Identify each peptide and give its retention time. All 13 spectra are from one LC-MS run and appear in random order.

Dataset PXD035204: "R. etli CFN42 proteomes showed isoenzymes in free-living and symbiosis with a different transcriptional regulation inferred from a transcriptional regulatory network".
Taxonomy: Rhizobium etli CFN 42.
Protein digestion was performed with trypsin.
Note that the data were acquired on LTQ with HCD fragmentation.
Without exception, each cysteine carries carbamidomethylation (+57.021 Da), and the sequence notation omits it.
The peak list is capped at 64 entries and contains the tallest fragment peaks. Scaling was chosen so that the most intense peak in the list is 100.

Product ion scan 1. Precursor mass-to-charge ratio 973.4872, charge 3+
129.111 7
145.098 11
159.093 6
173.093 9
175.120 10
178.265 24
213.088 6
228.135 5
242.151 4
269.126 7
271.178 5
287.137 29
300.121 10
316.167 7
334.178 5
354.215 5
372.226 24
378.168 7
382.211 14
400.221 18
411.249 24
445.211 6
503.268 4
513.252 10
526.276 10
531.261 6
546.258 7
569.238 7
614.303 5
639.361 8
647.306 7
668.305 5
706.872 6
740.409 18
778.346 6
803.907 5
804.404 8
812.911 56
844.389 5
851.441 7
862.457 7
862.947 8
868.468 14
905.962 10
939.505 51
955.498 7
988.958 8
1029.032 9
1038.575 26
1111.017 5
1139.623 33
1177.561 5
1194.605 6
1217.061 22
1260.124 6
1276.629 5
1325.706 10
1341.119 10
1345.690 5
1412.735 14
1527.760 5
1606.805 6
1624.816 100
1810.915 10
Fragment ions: y1 +R (175.120) | y3 +HV (411.249) | y4 +D (526.276) | y5 +L (639.361) | y6 +T (740.409) | y7 +Q (868.468) | y8 +A (939.505) | y9 +V (1038.575) | y10 +T (1139.623) | y11 +W (1325.706) | y12 +S (1412.735) | y12^2 (706.872) | y13 +D (1527.760) | y14 +P (1624.816) | y14^2 (812.911) | y16 +SV (1810.915) | y16^2 (905.962) | y17^2 +V (955.498) | y18^2 +F (1029.032) | y21^2 +TTE (1194.605) | y22^2 +M (1260.124) | b2 +TA (173.093) | b4 +GG (287.137) | b5 +I (400.221) | b6 +M (531.261) | y7-NH3 (851.441) | y14-H2O (1606.805) | y14-H2O^2 (803.907) | y14-NH3^2 (804.404) | b4-H2O (269.126) | b5-H2O (382.211) | b6-H2O (513.252) | b7-H2O (614.303) | b9-H2O (844.389) | b12-H2O (1177.561) | b13-H2O (1276.629) | a2 (145.098) | a5 (372.226) | a6 (503.268) | internal PD (213.088) | internal GGI (228.135) | internal PDS (300.121) | internal FVS-H2O (316.167) | internal FVS (334.178) | internal TEF (378.168) | immonium W (159.093)
Best match: TAGGIMTTEFVSVPDSWTVAQTLDHVR, probability 0.99
RT: 170.4 min

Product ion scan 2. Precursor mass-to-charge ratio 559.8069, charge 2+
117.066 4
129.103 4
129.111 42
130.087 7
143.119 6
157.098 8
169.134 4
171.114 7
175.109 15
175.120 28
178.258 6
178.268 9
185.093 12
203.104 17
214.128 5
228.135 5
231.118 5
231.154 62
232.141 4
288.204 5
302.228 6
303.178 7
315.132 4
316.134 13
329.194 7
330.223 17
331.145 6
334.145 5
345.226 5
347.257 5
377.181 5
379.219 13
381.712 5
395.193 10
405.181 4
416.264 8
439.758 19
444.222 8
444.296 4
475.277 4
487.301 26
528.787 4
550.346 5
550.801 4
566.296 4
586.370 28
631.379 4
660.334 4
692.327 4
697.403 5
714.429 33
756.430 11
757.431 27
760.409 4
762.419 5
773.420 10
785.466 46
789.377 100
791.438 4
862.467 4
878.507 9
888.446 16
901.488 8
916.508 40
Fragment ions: y1 +R (175.120) | y2 +Q (303.178) | y3 +L (416.264) | y4 +A (487.301) | y5 +V (586.370) | y6 +Q (714.429) | y7 +A (785.466) | y8 +M (916.508) | b2 +TT (203.104) | b3 +M (334.145) | b4 +A (405.181) | y6-NH3 (697.403) | b2-H2O (185.093) | b3-H2O (316.134) | a2 (175.109) | precursor-H2O^2 (550.801) | internal MAQ (331.145)
Best match: TTMAQVALQR, probability 0.99
RT: 70.4 min

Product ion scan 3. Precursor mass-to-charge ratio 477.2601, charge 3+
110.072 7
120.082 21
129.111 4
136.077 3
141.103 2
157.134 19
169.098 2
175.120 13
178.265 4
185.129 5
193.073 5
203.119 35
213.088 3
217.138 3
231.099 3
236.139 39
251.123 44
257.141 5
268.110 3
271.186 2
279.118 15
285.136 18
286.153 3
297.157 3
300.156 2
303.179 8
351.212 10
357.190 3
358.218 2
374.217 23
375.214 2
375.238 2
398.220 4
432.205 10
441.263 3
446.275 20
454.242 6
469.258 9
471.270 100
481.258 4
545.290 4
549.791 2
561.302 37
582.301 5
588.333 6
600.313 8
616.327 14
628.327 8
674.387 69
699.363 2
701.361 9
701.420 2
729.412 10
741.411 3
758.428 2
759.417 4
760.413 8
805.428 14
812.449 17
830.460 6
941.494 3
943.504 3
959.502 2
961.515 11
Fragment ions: y1 +R (175.120) | y2 +Q (303.179) | y3 +A (374.217) | y4 +P (471.270) | y4^2 (236.139) | y5 +E (600.313) | y6 +T (701.361) | y8 +FL (961.515) | y8^2 (481.258) | y9^2 +H (549.791) | b2 +AL (185.129) | b4 +FH (469.258) | b5 +F (616.327) | b6 +L (729.412) | b7 +T (830.460) | b8 +E (959.502) | b11^2 +PAQ (628.327) | y2-NH3 (286.153) | y3-NH3 (357.190) | y4-NH3 (454.242) | y5-H2O (582.301) | y8-H2O (943.504) | b7-H2O (812.449) | b8-H2O (941.494) | a2 (157.134) | a4 (441.263) | a5 (588.333) | a6 (701.420) | internal PA-CO (141.103) | internal PA (169.098) | internal TE-H2O (213.088) | internal TE (231.099) | internal FH-CO (257.141) | internal FH (285.136) | internal PAQ (297.157) | internal LFH (398.220) | internal FHF (432.205) | internal LFHF (545.290) | immonium H (110.072) | immonium F (120.082)
Best match: ALFHFLTEPAQR, probability 0.99
Probably co-isolated: FMIDALSR/2 at m/z 476.75, with b2 (279.118) | y3 (375.238) | y4 (446.275) | y5 (561.302) | y6 (674.387) | y7 (805.428)
RT: 113.4 min

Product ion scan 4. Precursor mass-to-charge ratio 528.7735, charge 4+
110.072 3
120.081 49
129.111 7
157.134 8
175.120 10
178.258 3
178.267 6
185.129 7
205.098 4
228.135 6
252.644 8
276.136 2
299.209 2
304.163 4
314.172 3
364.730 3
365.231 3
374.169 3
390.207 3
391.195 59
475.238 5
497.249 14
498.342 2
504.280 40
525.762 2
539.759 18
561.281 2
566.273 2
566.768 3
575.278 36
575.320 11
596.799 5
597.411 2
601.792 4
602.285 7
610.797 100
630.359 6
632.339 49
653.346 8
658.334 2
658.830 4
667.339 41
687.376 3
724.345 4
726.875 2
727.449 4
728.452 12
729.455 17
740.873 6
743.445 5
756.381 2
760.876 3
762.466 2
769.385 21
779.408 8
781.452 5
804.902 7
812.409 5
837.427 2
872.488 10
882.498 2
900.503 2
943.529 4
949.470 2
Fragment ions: y1 +R (175.120) | y2 +E (304.163) | y3 +S (391.195) | y4 +I (504.280) | y4^2 (252.644) | y5 +A (575.320) | y6 +G (632.339) | y7 +F (779.408) | y7^2 (390.207) | b4 (497.249) | b7 +PAF (812.409) | b8 +H (949.470) | b8^2 (475.238) | b9^2 +E (539.759) | b10^2 +A (575.278) | b11^2 +A (610.797) | b12^2 +L (667.339) | b13^2 +F (740.873) | b14^2 +G (769.385) | b15^2 +A (804.902) | y3-NH3 (374.169) | b10-H2O^2 (566.273) | b10-NH3^2 (566.768) | b11-H2O^2 (601.792) | b11-NH3^2 (602.285) | b12-H2O^2 (658.334) | b12-NH3^2 (658.830) | b14-NH3^2 (760.876) | internal AL-CO (157.134) | internal AL (185.129) | internal FG (205.098) | internal FGA (276.136) | immonium H (110.072) | immonium F (120.081)
Best match: QRPDPAFHEAALFGAISER, probability 0.99
RT: 113.4 min

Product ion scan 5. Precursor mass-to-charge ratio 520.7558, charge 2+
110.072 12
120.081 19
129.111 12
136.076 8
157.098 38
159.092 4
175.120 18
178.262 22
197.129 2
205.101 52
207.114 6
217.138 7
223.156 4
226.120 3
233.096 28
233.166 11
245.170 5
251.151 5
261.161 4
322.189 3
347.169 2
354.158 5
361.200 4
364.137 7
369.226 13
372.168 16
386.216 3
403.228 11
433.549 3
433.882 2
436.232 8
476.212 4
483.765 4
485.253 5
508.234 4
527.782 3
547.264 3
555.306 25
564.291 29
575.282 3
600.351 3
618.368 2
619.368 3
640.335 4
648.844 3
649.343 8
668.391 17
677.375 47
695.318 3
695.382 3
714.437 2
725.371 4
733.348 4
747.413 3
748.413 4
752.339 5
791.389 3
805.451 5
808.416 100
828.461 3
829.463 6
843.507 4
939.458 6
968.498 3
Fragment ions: y1 +R (175.120) | y2 +F (322.189) | y3 +N (436.232) | y4 +Q (564.291) | y5 +L (677.375) | y6 +M (808.416) | y7 +M (939.458) | b2 +TM (233.096) | b3 +M (364.137) | y4-NH3 (547.264) | y6-NH3 (791.389) | a2 (205.101) | immonium F (120.081)
Best match: TMMLQNFR, probability 0.99
RT: 91.9 min

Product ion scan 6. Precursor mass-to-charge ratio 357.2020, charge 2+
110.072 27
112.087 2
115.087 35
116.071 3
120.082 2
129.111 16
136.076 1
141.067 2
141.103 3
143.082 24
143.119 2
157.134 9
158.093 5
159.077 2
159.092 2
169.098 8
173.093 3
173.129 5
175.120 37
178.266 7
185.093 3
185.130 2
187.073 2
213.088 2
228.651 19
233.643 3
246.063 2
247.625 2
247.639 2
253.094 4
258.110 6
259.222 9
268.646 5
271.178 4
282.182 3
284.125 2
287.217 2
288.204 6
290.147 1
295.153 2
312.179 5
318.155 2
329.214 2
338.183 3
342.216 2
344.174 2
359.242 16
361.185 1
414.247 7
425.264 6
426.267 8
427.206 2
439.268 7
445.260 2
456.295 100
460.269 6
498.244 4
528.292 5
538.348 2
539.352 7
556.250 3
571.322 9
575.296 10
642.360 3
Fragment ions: y1 +R (175.120) | y2 +I (288.204) | y3 +A (359.242) | y4 +P (456.295) | y4^2 (228.651) | y5 +D (571.322) | y6 +A (642.360) | b2 +AA (143.082) | b3 +D (258.110) | y1-NH3 (158.093) | y2-NH3 (271.178) | y3-NH3 (342.216) | y4-NH3 (439.268) | a2 (115.087) | internal PA-CO (141.103) | internal AI-CO (157.134) | internal AD-CO (159.077) | internal PA (169.098) | internal DP-CO (185.093) | internal AI (185.130) | internal AD (187.073) | internal DP (213.088) | internal PAI (282.182) | internal ADP (284.125) | immonium R-NH3 (112.087)
Best match: AADPAIR, probability 0.99
RT: 31.7 min

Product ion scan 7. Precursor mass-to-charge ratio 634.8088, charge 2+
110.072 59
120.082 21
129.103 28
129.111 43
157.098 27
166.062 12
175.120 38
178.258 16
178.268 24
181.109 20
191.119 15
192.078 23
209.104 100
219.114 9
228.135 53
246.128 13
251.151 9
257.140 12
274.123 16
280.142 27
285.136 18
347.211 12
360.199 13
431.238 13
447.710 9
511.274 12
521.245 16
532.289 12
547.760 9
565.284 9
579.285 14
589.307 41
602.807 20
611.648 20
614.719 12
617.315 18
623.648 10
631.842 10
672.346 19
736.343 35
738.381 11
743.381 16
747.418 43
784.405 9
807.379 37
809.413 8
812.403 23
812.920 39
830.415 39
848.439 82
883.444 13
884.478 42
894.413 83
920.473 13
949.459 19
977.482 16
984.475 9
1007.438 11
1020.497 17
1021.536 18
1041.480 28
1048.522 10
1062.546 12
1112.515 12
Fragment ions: y1 +R (175.120) | y3 +GQ (360.199) | y4 +A (431.238) | y5 +T (532.289) | y6 +G (589.307) | y7 +M(ox) (736.343) | y8 +A (807.379) | y9 +S (894.413) | y9^2 (447.710) | y10 +F (1041.480) | y10^2 (521.245) | y11 +A (1112.515) | b2 +GV (157.098) | b3 +A (228.135) | y7-CH4SO (672.346) | y8-CH4SO (743.381) | y9-CH4SO (830.415) | y10-CH4SO (977.482) | y11-CH4SO (1048.522) | y11-H2O^2 (547.760) | a2 (129.103) | precursor-CH4SO^2 (602.807) | immonium F (120.082)
Best match: GVAFSAM(ox)GTAGQR, probability 0.99
RT: 62.1 min

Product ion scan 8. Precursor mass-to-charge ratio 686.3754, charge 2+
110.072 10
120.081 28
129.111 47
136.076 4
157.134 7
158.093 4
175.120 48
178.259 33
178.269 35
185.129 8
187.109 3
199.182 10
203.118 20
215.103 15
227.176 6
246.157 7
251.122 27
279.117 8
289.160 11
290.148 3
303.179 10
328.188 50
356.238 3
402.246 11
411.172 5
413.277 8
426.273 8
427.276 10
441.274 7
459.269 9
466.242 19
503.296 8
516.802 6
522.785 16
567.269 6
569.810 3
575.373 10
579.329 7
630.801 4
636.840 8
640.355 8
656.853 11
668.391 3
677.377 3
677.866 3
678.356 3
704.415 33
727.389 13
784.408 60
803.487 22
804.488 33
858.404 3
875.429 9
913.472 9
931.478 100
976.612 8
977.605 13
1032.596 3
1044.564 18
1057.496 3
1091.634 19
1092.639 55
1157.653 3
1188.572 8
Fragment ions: y1 +R (175.120) | y4 +SQL (503.296) | y5 +H (640.355) | y6 +S (727.389) | y7 +G (784.408) | y8 +F (931.478) | y8^2 (466.242) | y9 +I (1044.564) | y9^2 (522.785) | y10 +L (1157.653) | y10^2 (579.329) | y11^2 +D (636.840) | b2 +VD (215.103) | b3 +L (328.188) | b4 +I (441.274) | y1-NH3 (158.093) | y8-H2O (913.472) | a2 (187.109) | a4 (413.277) | precursor-H2O^2 (677.377) | precursor-NH3^2 (677.866) | internal LI-CO (199.182) | internal LI (227.176) | immonium H (110.072) | immonium F (120.081)
Best match: VDLIFGSHSQLR, probability 0.99
RT: 97.6 min

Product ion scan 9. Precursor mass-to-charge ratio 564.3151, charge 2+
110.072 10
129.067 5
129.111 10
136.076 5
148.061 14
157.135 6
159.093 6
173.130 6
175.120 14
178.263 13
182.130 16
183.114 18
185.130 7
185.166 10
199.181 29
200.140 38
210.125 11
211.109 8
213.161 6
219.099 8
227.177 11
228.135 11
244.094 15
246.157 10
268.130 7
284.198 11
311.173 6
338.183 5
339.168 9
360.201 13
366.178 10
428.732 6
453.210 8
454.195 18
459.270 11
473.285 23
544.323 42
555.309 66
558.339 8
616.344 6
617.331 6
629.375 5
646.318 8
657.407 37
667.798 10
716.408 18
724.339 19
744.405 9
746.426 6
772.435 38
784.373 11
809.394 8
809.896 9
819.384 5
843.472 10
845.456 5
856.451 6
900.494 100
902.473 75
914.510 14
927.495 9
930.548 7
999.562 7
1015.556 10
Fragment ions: y1 +R (175.120) | y2 +A (246.157) | y3 +N (360.201) | y4 +L (473.285) | y5 +A (544.323) | y6 +L (657.407) | y7 +D (772.435) | y8 +A (843.472) | y9 +G (900.494) | y10 +V (999.562) | b2 +QV (228.135) | b2-H2O (210.125) | b2-NH3 (211.109) | b3-NH3 (268.130) | b4-H2O (338.183) | b4-NH3 (339.168) | b5-H2O (453.210) | b5-NH3 (454.195) | a2 (200.140) | precursor-H2O^2 (555.309) | internal GA (129.067) | internal LA-CO (157.135) | internal LA (185.130) | internal GAD (244.094)
Best match: QVGADLALNAR, probability 0.99
RT: 78.1 min

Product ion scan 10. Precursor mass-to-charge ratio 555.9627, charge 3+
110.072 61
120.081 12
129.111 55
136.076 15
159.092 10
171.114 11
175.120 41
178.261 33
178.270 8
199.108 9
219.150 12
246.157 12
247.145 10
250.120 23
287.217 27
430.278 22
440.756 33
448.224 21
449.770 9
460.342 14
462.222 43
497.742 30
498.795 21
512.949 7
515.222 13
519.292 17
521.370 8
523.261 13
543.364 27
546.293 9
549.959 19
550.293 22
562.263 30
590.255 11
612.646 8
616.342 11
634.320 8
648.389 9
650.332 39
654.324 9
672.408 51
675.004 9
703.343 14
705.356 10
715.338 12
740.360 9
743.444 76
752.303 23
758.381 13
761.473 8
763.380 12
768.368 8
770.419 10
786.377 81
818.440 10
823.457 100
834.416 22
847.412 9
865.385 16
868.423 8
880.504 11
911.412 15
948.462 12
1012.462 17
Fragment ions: y1 +R (175.120) | y4 +AAI (430.278) | y5 +I (543.364) | y6 +E (672.408) | y7 +A (743.444) | y8 +H (880.504) | y8^2 (440.756) | y14^3 (512.949) | b4 (515.222) | b6 +VT (715.338) | b7 +A (786.377) | b8^2 +H (462.222) | b9^2 +A (497.742) | b10^2 +E (562.263) | b12^2 +IA (654.324) | b7-H2O (768.368) | a7 (758.381) | precursor-H2O^3 (549.959) | precursor-NH3^3 (550.293) | immonium H (110.072)
Best match: ERNDVTAHAEIAAIR, probability 0.99
RT: 59.6 min

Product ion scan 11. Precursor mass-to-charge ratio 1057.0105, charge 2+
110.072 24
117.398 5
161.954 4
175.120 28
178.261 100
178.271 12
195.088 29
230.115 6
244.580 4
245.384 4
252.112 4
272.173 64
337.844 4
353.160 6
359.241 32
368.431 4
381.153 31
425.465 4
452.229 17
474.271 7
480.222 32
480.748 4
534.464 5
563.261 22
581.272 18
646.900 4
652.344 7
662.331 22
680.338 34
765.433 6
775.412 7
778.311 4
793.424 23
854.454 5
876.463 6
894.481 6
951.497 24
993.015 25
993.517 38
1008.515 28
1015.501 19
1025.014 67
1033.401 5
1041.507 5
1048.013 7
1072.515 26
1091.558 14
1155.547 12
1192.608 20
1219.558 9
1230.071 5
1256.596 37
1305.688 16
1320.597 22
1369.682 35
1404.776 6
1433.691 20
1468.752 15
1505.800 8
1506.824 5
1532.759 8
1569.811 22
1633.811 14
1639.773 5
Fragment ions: y1 +R (175.120) | y3 +AL (359.241) | y4 +D (474.271) | y9 (1015.501) | y10 +G (1072.515) | y11 +M(ox) (1219.558) | y12 +T (1320.597) | y13 +L (1433.691) | y14 +V (1532.759) | y15 +T (1633.811) | b2 +HG (195.088) | b3 +G (252.112) | b4 +E (381.153) | b5 +V (480.222) | b6 +T (581.272) | b7 +V (680.338) | b8 +L (793.424) | b9 +T (894.481) | b10 +M(ox) (1041.507) | b16 (1639.773) | y9-CH4SO (951.497) | y10-CH4SO (1008.515) | y11-CH4SO (1155.547) | y12-CH4SO (1256.596) | y13-CH4SO (1369.682) | y14-CH4SO (1468.752) | y15-CH4SO (1569.811) | b6-H2O (563.261) | b7-H2O (662.331) | b8-H2O (775.412) | b9-H2O (876.463) | a4 (353.160) | a5 (452.229) | a7 (652.344) | a8 (765.433) | precursor-CH4SO^2 (1025.014) | precursor-H2O^2 (1048.013) | immonium H (110.072)
Best match: HGGEVTVLTM(ox)GPPM(ox)AEDALR, probability 0.99
RT: 102.2 min

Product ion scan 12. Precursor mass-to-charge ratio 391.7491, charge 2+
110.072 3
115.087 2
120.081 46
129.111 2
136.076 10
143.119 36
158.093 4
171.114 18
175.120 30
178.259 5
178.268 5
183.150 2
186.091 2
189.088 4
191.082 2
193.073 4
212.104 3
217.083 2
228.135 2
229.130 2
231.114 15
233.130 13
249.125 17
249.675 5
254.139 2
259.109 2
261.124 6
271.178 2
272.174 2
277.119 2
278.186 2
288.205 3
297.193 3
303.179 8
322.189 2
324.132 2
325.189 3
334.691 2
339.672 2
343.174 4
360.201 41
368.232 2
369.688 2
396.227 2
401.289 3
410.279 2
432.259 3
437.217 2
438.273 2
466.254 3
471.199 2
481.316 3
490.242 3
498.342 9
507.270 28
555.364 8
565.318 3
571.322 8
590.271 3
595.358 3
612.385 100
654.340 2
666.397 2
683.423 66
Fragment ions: y1 +R (175.120) | y2 +L (288.205) | y3 +L (401.289) | y4 +P (498.342) | y4^2 (249.675) | y5 +G (555.364) | y5^2 (278.186) | y6 +G (612.385) | y7 +A (683.423) | b2 +VA (171.114) | b3 +G (228.135) | y1-NH3 (158.093) | y2-NH3 (271.178) | y4-NH3 (481.316) | y6-NH3 (595.358) | y7-NH3 (666.397) | a2 (143.119) | internal GGP (212.104) | internal GGPL (325.189)
Best match: VAGGPLLR, probability 0.99
Probably co-isolated: EFFGGAR/2 at m/z 392.19, with b2 (277.119) | y3 (303.179) | y4 (360.201) | y5 (507.270) | y6 (654.340)
RT: 57.6 min

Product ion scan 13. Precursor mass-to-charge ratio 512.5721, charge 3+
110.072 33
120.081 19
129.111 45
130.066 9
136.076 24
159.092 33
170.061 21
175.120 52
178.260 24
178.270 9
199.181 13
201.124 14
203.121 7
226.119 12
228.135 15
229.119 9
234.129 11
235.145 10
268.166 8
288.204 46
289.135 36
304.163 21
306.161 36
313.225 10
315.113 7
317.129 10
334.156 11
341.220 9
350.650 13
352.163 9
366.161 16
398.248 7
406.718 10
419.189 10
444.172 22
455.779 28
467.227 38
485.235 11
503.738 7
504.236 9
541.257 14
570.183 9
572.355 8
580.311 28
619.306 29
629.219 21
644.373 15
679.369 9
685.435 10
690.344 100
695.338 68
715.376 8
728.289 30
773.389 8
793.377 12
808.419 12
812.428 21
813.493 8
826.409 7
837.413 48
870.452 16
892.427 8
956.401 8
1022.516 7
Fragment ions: y1 +R (175.120) | y2 +E (304.163) | y3 +Y (467.227) | y4 +L (580.311) | y5 +D (695.338) | y6 +I (808.419) | y8 +DV (1022.516) | b5 (629.219) | b5^2 (315.113) | b6 +V (728.289) | b8 +ID (956.401) | internal HDV (352.163) | immonium H (110.072) | immonium Y (136.076)
Best match: MMNHDVIDLYER, probability 0.99
RT: 96.9 min